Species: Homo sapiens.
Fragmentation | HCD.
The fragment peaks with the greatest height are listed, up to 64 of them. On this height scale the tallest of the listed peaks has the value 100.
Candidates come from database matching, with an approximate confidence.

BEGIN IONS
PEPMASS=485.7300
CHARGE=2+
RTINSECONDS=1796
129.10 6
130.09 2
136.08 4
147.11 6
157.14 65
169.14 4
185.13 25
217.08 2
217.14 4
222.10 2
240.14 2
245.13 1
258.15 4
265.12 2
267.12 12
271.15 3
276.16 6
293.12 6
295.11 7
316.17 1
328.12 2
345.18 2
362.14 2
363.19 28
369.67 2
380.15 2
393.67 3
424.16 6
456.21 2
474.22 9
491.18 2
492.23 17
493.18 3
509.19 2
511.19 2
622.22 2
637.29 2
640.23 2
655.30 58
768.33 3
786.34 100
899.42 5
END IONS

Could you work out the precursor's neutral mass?
The neutral mass is 969.445 Da, from (m/z − 1.00728) × 2.

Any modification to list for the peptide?
None.

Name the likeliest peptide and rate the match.
ALMYESEK [0.90]

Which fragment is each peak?
147.11	y1
276.16	y2
363.19	y3
492.23	y4
655.30	y5
786.34	y6
393.67	y6++
899.42	y7
185.13	b2
316.17	b3
129.10	y1-H2O
130.09	y1-NH3
258.15	y2-H2O
345.18	y3-H2O
474.22	y4-H2O
637.29	y5-H2O
768.33	y6-H2O
157.14	a2
217.08	internal-ES
217.14	internal-LM-CO
245.13	internal-LM
265.12	internal-YE-CO
267.12	internal-MY-CO
293.12	internal-YE
295.11	internal-MY
362.14	internal-YES-H2O
380.15	internal-YES
424.16	internal-MYE
509.19	internal-YESE
511.19	internal-MYES
136.08	Y immonium

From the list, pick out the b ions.
b2 and b3.

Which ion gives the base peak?
m/z 786.34 is identified as y6, representing the last 6 residues (MYESEK), charge 1+.